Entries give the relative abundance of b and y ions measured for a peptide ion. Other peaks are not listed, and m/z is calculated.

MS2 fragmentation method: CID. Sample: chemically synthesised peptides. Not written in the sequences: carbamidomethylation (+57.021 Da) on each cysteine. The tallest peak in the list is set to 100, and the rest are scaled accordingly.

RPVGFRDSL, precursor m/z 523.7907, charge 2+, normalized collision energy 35
m/z 254.161, i 8, label b2
m/z 353.230, i 4, label b3
m/z 357.214, i 17, label b6 2+
m/z 410.251, i 3, label b4
m/z 414.727, i 100, label b7 2+
m/z 445.740, i 6, label y8 2+
m/z 458.243, i 51, label b8 2+
m/z 557.319, i 5, label b5
m/z 694.352, i 9, label y6
m/z 793.420, i 9, label y7
m/z 890.473, i 38, label y8

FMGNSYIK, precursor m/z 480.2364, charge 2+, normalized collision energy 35
m/z 279.116, i 18, label b2
m/z 450.181, i 1, label b4
m/z 510.292, i 2, label y4
m/z 624.335, i 2, label y5
m/z 681.357, i 100, label y6
m/z 812.397, i 8, label y7
m/z 813.360, i 3, label b7

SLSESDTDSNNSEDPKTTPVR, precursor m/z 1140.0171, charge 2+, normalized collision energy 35
m/z 573.336, i 1, label y5
m/z 780.368, i 2, label y14 2+
m/z 798.483, i 100, label y7
m/z 830.892, i 2, label y15 2+
m/z 835.332, i 3, label b8
m/z 913.510, i 4, label y8
m/z 931.922, i 2, label y17 2+
m/z 1039.959, i 2, label y19 2+
m/z 1129.585, i 2, label y10
m/z 1150.449, i 1, label b11
m/z 1243.628, i 1, label y11
m/z 1366.524, i 1, label b13
m/z 1444.703, i 9, label y13
m/z 1481.551, i 40, label b14
m/z 1559.730, i 2, label y14
m/z 1660.777, i 2, label y15
m/z 1908.794, i 2, label b18

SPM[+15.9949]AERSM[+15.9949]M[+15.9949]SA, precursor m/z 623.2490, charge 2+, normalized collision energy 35
m/z 185.092, i 2, label b2
m/z 324.122, i 29, label y3
m/z 332.127, i 10, label b3
m/z 357.649, i 2, label y6 2+
m/z 403.165, i 13, label b4
m/z 461.691, i 16, label b8 2+
m/z 471.158, i 20, label y4
m/z 531.207, i 45, label y9 2+
m/z 532.207, i 29, label b5
m/z 535.209, i 99, label b9 2+
m/z 558.190, i 24, label y5
m/z 578.725, i 100, label b10 2+
m/z 579.733, i 67, label y10 2+
m/z 688.308, i 34, label b6
m/z 714.291, i 35, label y6
m/z 775.340, i 20, label b7
m/z 843.333, i 28, label y7
m/z 914.371, i 39, label y8
m/z 922.376, i 45, label b8
m/z 1061.406, i 20, label y9
m/z 1069.411, i 10, label b9

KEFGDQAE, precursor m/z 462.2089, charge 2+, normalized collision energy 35
m/z 148.060, i 27, label y1
m/z 219.098, i 21, label y2
m/z 231.621, i 2, label b4 2+
m/z 258.145, i 5, label b2
m/z 347.156, i 7, label y3
m/z 353.164, i 2, label b6 2+
m/z 388.682, i 30, label b7 2+
m/z 405.213, i 27, label b3
m/z 462.235, i 1, label b4
m/z 519.205, i 17, label y5
m/z 577.262, i 13, label b5
m/z 666.273, i 20, label y6
m/z 705.320, i 40, label b6
m/z 776.357, i 100, label b7

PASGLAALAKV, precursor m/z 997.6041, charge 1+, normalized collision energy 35
m/z 426.235, i 20, label b5
m/z 497.272, i 24, label b6
m/z 501.340, i 12, label y5
m/z 568.309, i 44, label b7
m/z 572.377, i 6, label y6
m/z 681.393, i 73, label b8
m/z 685.461, i 2, label y7
m/z 742.482, i 10, label y8
m/z 752.430, i 91, label b9
m/z 829.514, i 15, label y9
m/z 880.525, i 100, label b10
m/z 900.551, i 2, label y10

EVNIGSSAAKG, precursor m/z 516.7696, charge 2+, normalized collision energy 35
m/z 204.134, i 6, label y2
m/z 229.118, i 4, label b2
m/z 275.171, i 3, label y3
m/z 343.161, i 5, label b3
m/z 345.693, i 1, label y8 2+
m/z 346.208, i 4, label y4
m/z 402.714, i 6, label y9 2+
m/z 433.241, i 10, label y5
m/z 452.248, i 4, label y10 2+
m/z 456.245, i 12, label b4
m/z 479.254, i 23, label b10 2+
m/z 577.294, i 100, label y7
m/z 600.299, i 2, label b6
m/z 687.331, i 2, label b7
m/z 690.378, i 11, label y8
m/z 804.421, i 20, label y9
m/z 829.405, i 7, label b9

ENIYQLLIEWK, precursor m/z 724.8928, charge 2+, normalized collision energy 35
m/z 244.093, i 7, label b2
m/z 333.192, i 32, label y2
m/z 357.177, i 14, label b3
m/z 462.235, i 100, label y3
m/z 520.240, i 9, label b4
m/z 546.808, i 10, label y8 2+
m/z 575.319, i 99, label y4
m/z 603.350, i 6, label y9 2+
m/z 648.299, i 12, label b5
m/z 660.372, i 4, label y10 2+
m/z 688.403, i 65, label y5
m/z 761.383, i 12, label b6
m/z 801.487, i 52, label y6
m/z 874.467, i 33, label b7
m/z 929.545, i 52, label y7
m/z 987.551, i 52, label b8
m/z 1092.609, i 78, label y8
m/z 1116.594, i 26, label b9
m/z 1205.693, i 16, label y9
m/z 1302.673, i 23, label b10

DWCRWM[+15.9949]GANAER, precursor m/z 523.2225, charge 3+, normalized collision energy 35
m/z 302.114, i 13, label b2
m/z 304.162, i 2, label y2
m/z 309.626, i 2, label b4 2+
m/z 375.199, i 3, label y3
m/z 382.671, i 3, label y7 2+
m/z 402.666, i 5, label b5 2+
m/z 462.144, i 5, label b3
m/z 475.711, i 18, label y8 2+
m/z 489.242, i 11, label y4
m/z 504.694, i 7, label b7 2+
m/z 540.213, i 5, label b8 2+
m/z 553.762, i 17, label y9 2+
m/z 560.279, i 3, label y5
m/z 597.234, i 2, label b9 2+
m/z 617.300, i 19, label y6
m/z 618.245, i 8, label b4
m/z 632.753, i 1, label b10 2+
m/z 633.777, i 100, label y10 2+
m/z 697.274, i 2, label b11 2+
m/z 726.817, i 2, label y11 2+
m/z 764.336, i 4, label y7
m/z 804.325, i 2, label b5

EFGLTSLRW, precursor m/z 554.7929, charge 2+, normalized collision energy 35
m/z 205.097, i 16, label y1
m/z 277.118, i 4, label b2
m/z 334.140, i 3, label b3
m/z 361.198, i 23, label y2
m/z 388.227, i 1, label y6 2+
m/z 416.737, i 2, label y7 2+
m/z 447.224, i 8, label b4
m/z 452.748, i 3, label b8 2+
m/z 474.282, i 14, label y3
m/z 490.272, i 1, label y8 2+
m/z 561.314, i 40, label y4
m/z 662.362, i 100, label y5
m/z 748.388, i 2, label b7
m/z 775.446, i 4, label y6
m/z 832.468, i 19, label y7
m/z 904.489, i 13, label b8

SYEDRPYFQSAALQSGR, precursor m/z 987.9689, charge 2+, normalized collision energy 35
m/z 447.231, i 1, label y4
m/z 560.315, i 2, label y5
m/z 631.352, i 3, label y6
m/z 651.273, i 11, label b5
m/z 662.836, i 2, label y12 2+
m/z 702.389, i 4, label y7
m/z 740.886, i 100, label y13 2+
m/z 789.421, i 11, label y8
m/z 798.400, i 19, label y14 2+
m/z 900.913, i 2, label b16 2+
m/z 911.389, i 2, label b7
m/z 917.480, i 6, label y9
m/z 944.453, i 2, label y16 2+
m/z 1058.458, i 2, label b8
m/z 1064.548, i 7, label y10
m/z 1186.516, i 4, label b9
m/z 1227.612, i 3, label y11
m/z 1273.548, i 2, label b10
m/z 1324.664, i 41, label y12
m/z 1344.585, i 3, label b11
m/z 1415.623, i 4, label b12
m/z 1528.707, i 4, label b13
m/z 1656.765, i 2, label b14
m/z 1800.819, i 2, label b16

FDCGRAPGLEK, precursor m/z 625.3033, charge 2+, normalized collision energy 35
m/z 276.155, i 3, label y2
m/z 423.133, i 1, label b3
m/z 446.261, i 2, label y4
m/z 487.729, i 2, label b9 2+
m/z 494.256, i 100, label y9 2+
m/z 543.314, i 13, label y5
m/z 552.251, i 9, label b10 2+
m/z 614.351, i 4, label y6
m/z 636.256, i 3, label b5
m/z 707.293, i 11, label b6
m/z 827.473, i 5, label y8
m/z 861.367, i 2, label b8
m/z 974.451, i 14, label b9
m/z 987.504, i 3, label y9
m/z 1103.494, i 17, label b10

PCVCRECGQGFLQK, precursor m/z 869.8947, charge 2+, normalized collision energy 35
m/z 258.091, i 12, label b2
m/z 275.171, i 10, label y2
m/z 357.159, i 12, label b3
m/z 388.255, i 15, label y3
m/z 389.216, i 8, label y7 2+
m/z 469.232, i 5, label y8 2+
m/z 481.686, i 8, label b7 2+
m/z 510.196, i 8, label b8 2+
m/z 517.190, i 12, label b4
m/z 535.324, i 22, label y4
m/z 574.226, i 27, label b9 2+
m/z 592.345, i 48, label y5
m/z 602.736, i 20, label b10 2+
m/z 611.803, i 2, label y10 2+
m/z 673.291, i 20, label b5
m/z 676.271, i 38, label b11 2+
m/z 691.819, i 5, label y11 2+
m/z 720.404, i 5, label y6
m/z 732.813, i 40, label b12 2+
m/z 741.353, i 77, label y12 2+
m/z 777.425, i 27, label y7
m/z 796.842, i 90, label b13 2+
m/z 802.333, i 50, label b6
m/z 821.368, i 45, label y13 2+
m/z 937.456, i 20, label y8
m/z 962.364, i 18, label b7
m/z 1019.386, i 18, label b8
m/z 1066.499, i 12, label y9
m/z 1147.444, i 67, label b9
m/z 1204.466, i 30, label b10
m/z 1222.600, i 10, label y10
m/z 1351.534, i 52, label b11
m/z 1382.630, i 8, label y11
m/z 1464.618, i 100, label b12
m/z 1481.699, i 12, label y12
m/z 1592.677, i 15, label b13